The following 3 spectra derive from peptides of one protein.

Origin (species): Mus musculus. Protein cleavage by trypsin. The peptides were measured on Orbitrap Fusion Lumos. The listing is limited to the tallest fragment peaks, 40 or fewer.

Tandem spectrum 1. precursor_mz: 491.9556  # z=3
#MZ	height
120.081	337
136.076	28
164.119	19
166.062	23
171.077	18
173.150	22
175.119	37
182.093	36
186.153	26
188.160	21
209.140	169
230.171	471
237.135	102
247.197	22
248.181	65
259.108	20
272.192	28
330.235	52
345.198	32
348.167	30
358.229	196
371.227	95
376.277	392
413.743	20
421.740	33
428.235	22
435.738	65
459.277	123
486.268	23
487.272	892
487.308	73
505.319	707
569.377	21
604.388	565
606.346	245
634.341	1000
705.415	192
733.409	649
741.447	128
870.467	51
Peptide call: (+229.16)-QEFVHVEK(+229.16)
Probability correct: 99%
Peak assignments:
* 120.081 = immonium F
* 209.140 = int(VH-CO)
* 230.171 = tag ion
* 237.135 = int(VH)
* 330.235 = a1
* 358.229 = b1
* 371.227 = y4(2+)
* 376.277 = y1
* 435.738 = b5(2+)
* 459.277 = a2
* 487.272 = b2
* 487.308 = y2-H2O
* 505.319 = y2
* 604.388 = y3
* 606.346 = a3
* 634.341 = b3
* 705.415 = a4
* 733.409 = b4
* 741.447 = y4
* 870.467 = b5

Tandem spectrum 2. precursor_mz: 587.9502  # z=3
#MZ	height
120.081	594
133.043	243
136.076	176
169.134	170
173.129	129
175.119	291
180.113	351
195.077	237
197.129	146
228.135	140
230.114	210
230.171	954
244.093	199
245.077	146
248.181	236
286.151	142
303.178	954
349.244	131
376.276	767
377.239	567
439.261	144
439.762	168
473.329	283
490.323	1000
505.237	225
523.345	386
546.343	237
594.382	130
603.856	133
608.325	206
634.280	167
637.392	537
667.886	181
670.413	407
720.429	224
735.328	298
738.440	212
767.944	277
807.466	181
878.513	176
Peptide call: (+229.16)-FLFTC(+57.02)ETESDQR
Probability correct: 99%
Peak assignments:
* 120.081 = immonium F
* 133.043 = immonium C(cam)
* 175.119 = y1
* 230.171 = tag ion
* 244.093 = int(DQ)
* 286.151 = y2-NH3
* 303.178 = y2
* 349.244 = a1
* 377.239 = b1
* 490.323 = b2
* 505.237 = y4
* 634.280 = y5
* 637.392 = b3
* 720.429 = b4-H2O
* 735.328 = y6
* 738.440 = b4

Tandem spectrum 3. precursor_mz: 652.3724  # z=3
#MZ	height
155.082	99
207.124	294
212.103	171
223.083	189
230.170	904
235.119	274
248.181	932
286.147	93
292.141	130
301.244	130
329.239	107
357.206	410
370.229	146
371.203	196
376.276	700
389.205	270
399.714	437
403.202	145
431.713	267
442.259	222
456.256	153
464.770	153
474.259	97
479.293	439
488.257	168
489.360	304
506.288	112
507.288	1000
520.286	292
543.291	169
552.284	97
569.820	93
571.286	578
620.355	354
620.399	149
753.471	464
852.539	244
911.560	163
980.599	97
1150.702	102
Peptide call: (+229.16)-M(+15.99)GHPHGLQVTYLK(+229.16)
Probability correct: 99%
Peak assignments:
* 230.170 = tag ion
* 286.147 = b3(2+)
* 292.141 = int(GHP)
* 370.229 = b2-CH4SO
* 376.276 = y1
* 403.202 = b5(2+)
* 431.713 = b6(2+)
* 488.257 = b7(2+)
* 489.360 = y2
* 507.288 = b3-CH4SO
* 543.291 = a3
* 552.284 = b8(2+)
* 571.286 = b3
* 753.471 = y4
* 852.539 = y5
* 980.599 = y6
* 1150.702 = y8

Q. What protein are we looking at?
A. ArfGAP with dual PH domains 1 (Adap1, E9PY16).

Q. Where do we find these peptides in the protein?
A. QEFVHVEK (116-123), MGHPHGLQVTYLK (189-201), FLFTCETESDQR (334-345).

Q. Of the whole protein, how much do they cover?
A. Residues covered: 33; residues in the protein: 374; coverage: 9%.